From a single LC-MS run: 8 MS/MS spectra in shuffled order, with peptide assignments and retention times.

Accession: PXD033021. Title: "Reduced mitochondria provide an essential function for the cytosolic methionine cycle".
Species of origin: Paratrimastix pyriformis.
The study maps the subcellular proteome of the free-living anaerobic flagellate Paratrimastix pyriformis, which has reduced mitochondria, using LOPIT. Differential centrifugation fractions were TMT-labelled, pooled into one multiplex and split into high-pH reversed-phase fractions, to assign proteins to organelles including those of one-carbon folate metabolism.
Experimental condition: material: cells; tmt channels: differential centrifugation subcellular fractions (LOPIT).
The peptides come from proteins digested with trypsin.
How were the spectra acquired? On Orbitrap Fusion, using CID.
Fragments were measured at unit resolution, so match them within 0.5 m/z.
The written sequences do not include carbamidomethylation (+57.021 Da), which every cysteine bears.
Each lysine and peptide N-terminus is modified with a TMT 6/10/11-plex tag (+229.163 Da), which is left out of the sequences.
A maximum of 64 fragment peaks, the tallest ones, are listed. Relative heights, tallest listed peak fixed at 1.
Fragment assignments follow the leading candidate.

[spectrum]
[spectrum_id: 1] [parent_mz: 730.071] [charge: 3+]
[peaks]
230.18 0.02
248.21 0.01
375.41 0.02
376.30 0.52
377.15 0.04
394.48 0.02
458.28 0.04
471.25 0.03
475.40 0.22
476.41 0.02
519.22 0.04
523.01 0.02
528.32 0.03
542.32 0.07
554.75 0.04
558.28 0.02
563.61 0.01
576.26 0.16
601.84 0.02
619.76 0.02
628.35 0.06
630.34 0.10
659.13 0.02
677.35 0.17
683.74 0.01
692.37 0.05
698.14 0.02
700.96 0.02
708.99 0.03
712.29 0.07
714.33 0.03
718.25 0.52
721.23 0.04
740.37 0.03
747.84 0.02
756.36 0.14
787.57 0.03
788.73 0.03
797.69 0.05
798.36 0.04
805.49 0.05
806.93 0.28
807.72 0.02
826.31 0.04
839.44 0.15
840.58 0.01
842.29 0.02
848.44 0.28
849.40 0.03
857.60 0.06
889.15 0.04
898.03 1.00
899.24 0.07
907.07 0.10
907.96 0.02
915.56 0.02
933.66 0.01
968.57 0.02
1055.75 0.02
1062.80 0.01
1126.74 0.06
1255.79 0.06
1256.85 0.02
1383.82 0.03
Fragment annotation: 376.30 -> y1 +K, 475.40 -> y2 +V, 576.26 -> y3 +T, 677.35 -> y4 +T, 805.49 -> y5 +Q, 471.25 -> b2 +IQ, 542.32 -> b3 +A, 740.37 -> b5 +PT, 797.69 -> b6 +G, 968.57 -> b8 +GN, 1055.75 -> b9 +S, 528.32 -> b9++, 1126.74 -> b10 +A, 1255.79 -> b11 +E, 628.35 -> b11++, 1383.82 -> b12 +Q, 692.37 -> b12++, 756.36 -> b13++ +Q, 806.93 -> b14++ +T, 857.60 -> b15++ +T, 907.07 -> b16++ +V, 787.57 -> y5-H2O, 915.56 -> y6-H2O, 848.44 -> b15-H2O++, 898.03 -> b16-H2O++, 377.15 -> y1 M+1, 476.41 -> y2 M+1, 1256.85 -> b11 M+1
Best candidate: IQAPTGGNSAEQQTTVK - firm, 99%
RT: 73.7 min

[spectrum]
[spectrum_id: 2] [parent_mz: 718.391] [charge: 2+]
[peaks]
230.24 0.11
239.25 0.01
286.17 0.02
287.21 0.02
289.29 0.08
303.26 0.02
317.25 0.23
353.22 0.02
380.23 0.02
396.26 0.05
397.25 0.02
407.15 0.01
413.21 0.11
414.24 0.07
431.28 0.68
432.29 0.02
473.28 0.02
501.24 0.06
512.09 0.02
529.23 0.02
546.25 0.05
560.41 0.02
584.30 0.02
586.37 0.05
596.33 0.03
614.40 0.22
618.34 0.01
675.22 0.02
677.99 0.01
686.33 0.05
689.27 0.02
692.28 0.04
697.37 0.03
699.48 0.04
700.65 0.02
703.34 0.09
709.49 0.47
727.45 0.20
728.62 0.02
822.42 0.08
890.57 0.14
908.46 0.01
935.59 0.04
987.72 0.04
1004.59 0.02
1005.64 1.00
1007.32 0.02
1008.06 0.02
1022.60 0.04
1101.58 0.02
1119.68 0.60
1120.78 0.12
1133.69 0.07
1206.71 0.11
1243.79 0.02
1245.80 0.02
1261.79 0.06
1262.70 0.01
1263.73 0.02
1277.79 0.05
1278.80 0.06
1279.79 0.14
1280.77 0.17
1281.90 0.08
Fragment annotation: 303.26 -> y2 +QR, 431.28 -> y3 +Q, 546.25 -> y4 +D, 822.42 -> y6 +IY, 935.59 -> y7 +L, 1022.60 -> y8 +S, 1119.68 -> y9 +P, 317.25 -> b1 +S, 501.24 -> b3 +PS, 614.40 -> b4 +L, 727.45 -> b5 +I, 890.57 -> b6 +Y, 1005.64 -> b7 +D, 1133.69 -> b8 +Q, 1261.79 -> b9 +Q, 413.21 -> y3-H2O, 692.28 -> y5-NH3, 396.26 -> b2-H2O, 596.33 -> b4-H2O, 987.72 -> b7-H2O, 289.29 -> a1, 586.37 -> a4, 699.48 -> a5, 432.29 -> y3 M+1, 728.62 -> b5 M+1, 1120.78 -> y9 M+1, 1262.70 -> b9 M+1
Best candidate: SPSLIYDQQR - firm, 99%
RT: 73.9 min

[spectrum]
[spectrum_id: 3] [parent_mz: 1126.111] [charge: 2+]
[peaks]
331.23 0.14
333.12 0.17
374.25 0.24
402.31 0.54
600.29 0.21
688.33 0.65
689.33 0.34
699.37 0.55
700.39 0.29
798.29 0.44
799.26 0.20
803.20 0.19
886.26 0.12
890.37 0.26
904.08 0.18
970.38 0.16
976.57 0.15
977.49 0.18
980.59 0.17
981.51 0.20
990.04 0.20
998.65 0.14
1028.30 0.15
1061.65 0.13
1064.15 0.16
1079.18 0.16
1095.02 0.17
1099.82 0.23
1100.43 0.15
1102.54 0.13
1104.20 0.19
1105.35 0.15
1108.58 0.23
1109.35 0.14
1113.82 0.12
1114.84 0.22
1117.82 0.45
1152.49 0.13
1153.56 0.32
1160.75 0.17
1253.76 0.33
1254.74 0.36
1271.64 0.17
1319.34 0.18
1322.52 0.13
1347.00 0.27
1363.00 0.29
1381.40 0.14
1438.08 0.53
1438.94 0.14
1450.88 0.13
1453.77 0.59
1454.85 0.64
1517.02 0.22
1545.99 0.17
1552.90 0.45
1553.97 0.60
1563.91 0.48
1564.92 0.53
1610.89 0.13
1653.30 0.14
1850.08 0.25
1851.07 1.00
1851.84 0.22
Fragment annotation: 333.12 -> y3 +TGR, 688.33 -> y7, 890.37 -> y9 +SD, 1152.49 -> y11 +YV, 1253.76 -> y12 +T, 1453.77 -> y14 +SI, 1552.90 -> y15 +V, 1850.08 -> y18 +PTV, 331.23 -> b1 +T, 402.31 -> b2 +A, 600.29 -> b4 +PT, 699.37 -> b5 +V, 798.29 -> b6 +V, 998.65 -> b8 +SI, 1099.82 -> b9 +T, 1563.91 -> b13, 980.59 -> b8-H2O, 1545.99 -> b13-H2O, 374.25 -> a2, 689.33 -> y7 M+1, 700.39 -> b5 M+1, 799.26 -> b6 M+1, 1454.85 -> y14 M+1, 1564.92 -> b13 M+1
Best candidate: TAPTVVSITYVSDLAGNTGR - firm, 99%
RT: 127.5 min

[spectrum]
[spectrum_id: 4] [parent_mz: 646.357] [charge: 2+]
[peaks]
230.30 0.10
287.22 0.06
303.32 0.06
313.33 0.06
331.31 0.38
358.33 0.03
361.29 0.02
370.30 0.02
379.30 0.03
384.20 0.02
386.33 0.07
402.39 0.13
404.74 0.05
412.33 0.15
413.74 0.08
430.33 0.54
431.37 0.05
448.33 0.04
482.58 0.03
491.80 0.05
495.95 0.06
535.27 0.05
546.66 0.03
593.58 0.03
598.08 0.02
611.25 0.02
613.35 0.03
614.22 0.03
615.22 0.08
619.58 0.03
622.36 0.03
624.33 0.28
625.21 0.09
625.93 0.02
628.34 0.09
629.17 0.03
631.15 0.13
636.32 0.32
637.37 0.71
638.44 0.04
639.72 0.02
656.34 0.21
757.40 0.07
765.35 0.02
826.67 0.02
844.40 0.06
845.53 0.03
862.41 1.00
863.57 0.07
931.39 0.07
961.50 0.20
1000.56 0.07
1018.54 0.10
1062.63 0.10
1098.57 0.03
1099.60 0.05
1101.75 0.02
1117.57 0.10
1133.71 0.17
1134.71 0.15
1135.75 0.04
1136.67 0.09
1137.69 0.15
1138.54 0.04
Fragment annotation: 361.29 -> y3 +SVR, 448.33 -> y4 +S, 535.27 -> y5 +S, 636.32 -> y6 +T, 765.35 -> y7 +E, 862.41 -> y8 +P, 961.50 -> y9 +V, 331.31 -> b1 +T, 430.33 -> b2 +V, 656.34 -> b4 +PE, 757.40 -> b5 +T, 931.39 -> b7 +SS, 1018.54 -> b8 +S, 1117.57 -> b9 +V, 412.33 -> b2-H2O, 1000.56 -> b8-H2O, 1099.60 -> b9-H2O, 303.32 -> a1, 402.39 -> a2, 628.34 -> a4, 637.37 -> prec-H2O++, 431.37 -> b2 M+1, 863.57 -> y8 M+1
Best candidate: TVPETSSSVR - firm, 99%
RT: 48.2 min

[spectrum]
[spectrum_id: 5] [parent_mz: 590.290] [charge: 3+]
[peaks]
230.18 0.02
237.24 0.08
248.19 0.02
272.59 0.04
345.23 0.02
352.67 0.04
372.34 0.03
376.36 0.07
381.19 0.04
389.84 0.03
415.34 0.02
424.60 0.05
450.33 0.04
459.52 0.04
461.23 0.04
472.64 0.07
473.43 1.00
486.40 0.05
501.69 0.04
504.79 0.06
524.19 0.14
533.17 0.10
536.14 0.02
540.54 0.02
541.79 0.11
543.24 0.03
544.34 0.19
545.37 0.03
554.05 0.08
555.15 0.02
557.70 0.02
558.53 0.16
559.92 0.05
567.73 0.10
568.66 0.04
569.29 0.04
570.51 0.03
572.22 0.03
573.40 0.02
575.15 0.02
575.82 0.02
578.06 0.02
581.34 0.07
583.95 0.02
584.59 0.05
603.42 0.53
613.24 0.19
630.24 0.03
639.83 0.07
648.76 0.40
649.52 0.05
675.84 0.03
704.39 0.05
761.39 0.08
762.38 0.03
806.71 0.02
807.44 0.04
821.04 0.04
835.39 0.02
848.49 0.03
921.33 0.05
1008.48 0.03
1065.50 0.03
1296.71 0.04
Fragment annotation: 376.36 -> y1 +K, 473.43 -> y2 +P, 237.24 -> y2++, 544.34 -> y3 +A, 704.39 -> y4 +C, 848.49 -> y6 +SG, 415.34 -> b2 +GQ, 486.40 -> b3 +A, 543.24 -> b4 +G, 630.24 -> b5 +S, 921.33 -> b7 +MC, 461.23 -> b7++, 1065.50 -> b9 +SG, 533.17 -> b9++, 1296.71 -> b11 +CA, 648.76 -> b11++, 524.19 -> b9-H2O++, 613.24 -> b10++ or b5-NH3, 761.39 -> y5 or b6, 545.37 -> y3 M+1
Best candidate: GQAGSMCSGCAPK - firm, 99%
RT: 53.4 min

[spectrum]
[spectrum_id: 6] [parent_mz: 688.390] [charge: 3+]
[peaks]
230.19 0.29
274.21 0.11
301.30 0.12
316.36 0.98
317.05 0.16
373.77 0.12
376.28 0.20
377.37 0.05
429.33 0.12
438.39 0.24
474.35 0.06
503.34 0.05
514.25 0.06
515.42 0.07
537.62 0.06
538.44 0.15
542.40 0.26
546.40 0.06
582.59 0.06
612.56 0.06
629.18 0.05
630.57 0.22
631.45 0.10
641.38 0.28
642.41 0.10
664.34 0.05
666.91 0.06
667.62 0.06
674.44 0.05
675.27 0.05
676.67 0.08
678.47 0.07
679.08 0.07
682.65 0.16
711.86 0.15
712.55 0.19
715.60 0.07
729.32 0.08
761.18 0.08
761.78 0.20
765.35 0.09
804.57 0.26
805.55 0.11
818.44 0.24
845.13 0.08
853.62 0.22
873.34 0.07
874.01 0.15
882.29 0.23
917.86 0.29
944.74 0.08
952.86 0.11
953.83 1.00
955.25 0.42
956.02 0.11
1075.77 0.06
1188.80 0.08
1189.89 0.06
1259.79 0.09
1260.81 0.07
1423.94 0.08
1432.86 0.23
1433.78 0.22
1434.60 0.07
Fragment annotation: 376.28 -> y1 +K, 631.45 -> y3 +VR, 316.36 -> y3++, 373.77 -> y4++ +D, 438.39 -> y5++ +E, 546.40 -> y7++ +SE, 1259.79 -> y9 +PA, 630.57 -> y9++, 711.86 -> y10++ +Y, 761.78 -> y11++ +V, 818.44 -> y12++ +L, 882.29 -> y13++ +Q, 301.30 -> b1 +A, 429.33 -> b2 +Q, 542.40 -> b3 +L, 641.38 -> b4 +V, 804.57 -> b5 +Y, 1188.80 -> b9, 1432.86 -> b11 +ED, 515.42 -> y2-NH3, 682.65 -> prec-H2O+++, 377.37 -> y1 M+1, 642.41 -> b4 M+1, 805.55 -> b5 M+1, 1189.89 -> b9 M+1, 1260.81 -> y9 M+1, 1433.78 -> b11 M+1
Best candidate: AQLVYPASEEDVRK - firm, 99%
RT: 79.8 min

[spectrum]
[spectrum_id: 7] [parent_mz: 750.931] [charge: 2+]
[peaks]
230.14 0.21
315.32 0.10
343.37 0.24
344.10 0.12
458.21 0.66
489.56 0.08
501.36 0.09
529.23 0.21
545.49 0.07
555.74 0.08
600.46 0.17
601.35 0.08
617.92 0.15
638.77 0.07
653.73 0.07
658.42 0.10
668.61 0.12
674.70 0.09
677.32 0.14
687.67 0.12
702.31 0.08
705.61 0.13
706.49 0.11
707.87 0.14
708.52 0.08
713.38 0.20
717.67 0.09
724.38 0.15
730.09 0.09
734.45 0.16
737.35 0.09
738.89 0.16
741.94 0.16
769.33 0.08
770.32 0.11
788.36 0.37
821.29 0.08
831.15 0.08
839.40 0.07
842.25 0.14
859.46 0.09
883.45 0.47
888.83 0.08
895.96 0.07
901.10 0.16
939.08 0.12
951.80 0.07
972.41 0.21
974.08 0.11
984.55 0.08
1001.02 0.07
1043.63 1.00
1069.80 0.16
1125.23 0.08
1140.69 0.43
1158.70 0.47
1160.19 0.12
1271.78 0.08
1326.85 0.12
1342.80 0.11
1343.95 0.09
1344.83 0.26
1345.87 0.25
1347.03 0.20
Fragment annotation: 788.36 -> y6, 972.41 -> y8 +AL, 1043.63 -> y9 +A, 1158.70 -> y10 +D, 343.37 -> b1 +L, 458.21 -> b2 +D, 529.23 -> b3 +A, 600.46 -> b4 +A, 713.38 -> b5 +L, 770.32 -> b6 +G, 883.45 -> b7 +L, 1140.69 -> b9 +WA, 1326.85 -> b10 +W, 344.10 -> y2-NH3, 315.32 -> a1, 501.36 -> a3, 741.94 -> prec-H2O++
Best candidate: LDAALGLWAWR - firm, 99%
RT: 155.7 min

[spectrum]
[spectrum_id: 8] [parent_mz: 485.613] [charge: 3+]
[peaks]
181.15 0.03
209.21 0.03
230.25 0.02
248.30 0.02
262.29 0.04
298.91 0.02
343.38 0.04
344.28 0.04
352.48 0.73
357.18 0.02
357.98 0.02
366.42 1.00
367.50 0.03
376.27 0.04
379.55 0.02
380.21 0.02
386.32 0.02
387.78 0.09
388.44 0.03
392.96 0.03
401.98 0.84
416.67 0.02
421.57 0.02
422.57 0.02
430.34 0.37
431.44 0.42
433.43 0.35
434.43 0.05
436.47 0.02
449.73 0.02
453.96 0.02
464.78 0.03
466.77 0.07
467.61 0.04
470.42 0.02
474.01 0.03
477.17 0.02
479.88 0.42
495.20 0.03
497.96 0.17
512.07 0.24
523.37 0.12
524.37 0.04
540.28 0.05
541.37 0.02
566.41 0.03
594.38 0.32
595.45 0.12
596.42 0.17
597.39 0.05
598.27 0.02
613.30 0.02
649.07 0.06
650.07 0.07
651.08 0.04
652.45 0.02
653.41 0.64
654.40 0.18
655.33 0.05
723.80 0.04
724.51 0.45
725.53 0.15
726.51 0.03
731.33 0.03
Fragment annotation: 433.43 -> y2 +GK, 596.42 -> y3 +Y, 653.41 -> y4 +G, 724.51 -> y5 +A, 431.44 -> y6++ +H, 466.77 -> y7++ +A, 386.32 -> b2 +VG, 523.37 -> b3 +H, 594.38 -> b4 +A, 366.42 -> b5++ +H, 401.98 -> b6++ +A, 430.34 -> b7++ +G, 512.07 -> b8++ +Y, 540.28 -> b9++ +G, 479.88 -> prec-H2O+++, 434.43 -> y2 M+1, 524.37 -> b3 M+1, 595.45 -> b4 M+1, 597.39 -> y3 M+1, 654.40 -> y4 M+1, 725.53 -> y5 M+1
Best candidate: VGHAHAGYGK - firm, 99%
RT: 35.3 min